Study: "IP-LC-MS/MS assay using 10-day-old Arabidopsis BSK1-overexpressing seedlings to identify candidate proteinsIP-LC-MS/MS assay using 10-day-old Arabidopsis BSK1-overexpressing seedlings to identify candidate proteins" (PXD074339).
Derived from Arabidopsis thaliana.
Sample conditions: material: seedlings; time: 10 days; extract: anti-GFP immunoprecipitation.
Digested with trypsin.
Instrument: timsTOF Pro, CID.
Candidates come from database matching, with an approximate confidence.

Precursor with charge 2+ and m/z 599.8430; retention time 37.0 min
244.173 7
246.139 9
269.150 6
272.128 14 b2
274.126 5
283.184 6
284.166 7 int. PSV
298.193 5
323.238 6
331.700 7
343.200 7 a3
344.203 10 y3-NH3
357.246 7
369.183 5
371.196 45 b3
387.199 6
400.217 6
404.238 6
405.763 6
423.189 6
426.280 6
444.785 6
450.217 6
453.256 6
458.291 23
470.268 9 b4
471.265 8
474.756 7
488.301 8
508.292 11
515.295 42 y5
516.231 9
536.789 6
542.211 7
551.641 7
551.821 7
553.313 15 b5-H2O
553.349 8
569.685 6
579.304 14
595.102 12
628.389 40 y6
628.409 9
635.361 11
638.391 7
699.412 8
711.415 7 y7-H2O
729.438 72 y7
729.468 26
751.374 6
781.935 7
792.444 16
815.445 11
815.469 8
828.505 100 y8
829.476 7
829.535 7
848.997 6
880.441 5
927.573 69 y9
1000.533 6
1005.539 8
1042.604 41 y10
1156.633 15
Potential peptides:
  [Carbamidomethyl]-VDVVTLGPSVR | highly likely
Mods: carbamidomethylation on the N-terminus
Theoretical neutral mass: 1197.6717 Da
Intensity explained: 54%
Bonds covered: 6 of 10
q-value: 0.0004
Neutral mass: 1197.671 Da